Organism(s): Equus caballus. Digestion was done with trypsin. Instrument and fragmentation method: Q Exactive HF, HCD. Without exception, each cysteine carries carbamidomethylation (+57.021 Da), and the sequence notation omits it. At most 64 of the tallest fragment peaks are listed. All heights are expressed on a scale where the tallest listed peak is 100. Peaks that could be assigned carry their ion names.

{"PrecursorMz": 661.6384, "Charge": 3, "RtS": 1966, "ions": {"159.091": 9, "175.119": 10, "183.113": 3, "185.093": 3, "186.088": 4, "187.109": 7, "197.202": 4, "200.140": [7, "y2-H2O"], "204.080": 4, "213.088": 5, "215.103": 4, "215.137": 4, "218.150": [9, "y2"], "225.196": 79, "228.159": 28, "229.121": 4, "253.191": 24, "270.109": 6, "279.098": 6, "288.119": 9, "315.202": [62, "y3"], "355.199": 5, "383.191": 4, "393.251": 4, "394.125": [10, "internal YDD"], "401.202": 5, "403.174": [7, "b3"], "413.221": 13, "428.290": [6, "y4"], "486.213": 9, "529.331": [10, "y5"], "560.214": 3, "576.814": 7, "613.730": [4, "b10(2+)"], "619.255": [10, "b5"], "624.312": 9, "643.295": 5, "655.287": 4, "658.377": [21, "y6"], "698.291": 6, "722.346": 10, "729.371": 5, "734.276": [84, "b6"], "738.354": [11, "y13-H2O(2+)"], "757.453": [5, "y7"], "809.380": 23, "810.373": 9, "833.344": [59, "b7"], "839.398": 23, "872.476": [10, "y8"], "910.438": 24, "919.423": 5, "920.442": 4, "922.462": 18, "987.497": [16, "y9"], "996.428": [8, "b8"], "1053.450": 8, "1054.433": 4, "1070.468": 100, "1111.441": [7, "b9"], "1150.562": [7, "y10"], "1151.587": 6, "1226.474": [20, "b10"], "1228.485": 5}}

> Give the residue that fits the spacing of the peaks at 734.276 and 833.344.
Subtraction gives 99.068, which matches the residue mass of valine (V) (99.068).

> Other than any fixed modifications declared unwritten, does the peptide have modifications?
No, none.

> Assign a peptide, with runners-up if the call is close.
RMDSEDVYDDVETIPAK (prob. 99%)
Further peaks fit a co-eluting peptide: ADTLLSGSTSGWK [z=2] - 288.119 b3 | 401.202 b4 | 722.346 y7 | 809.380 y8 | 922.462 y9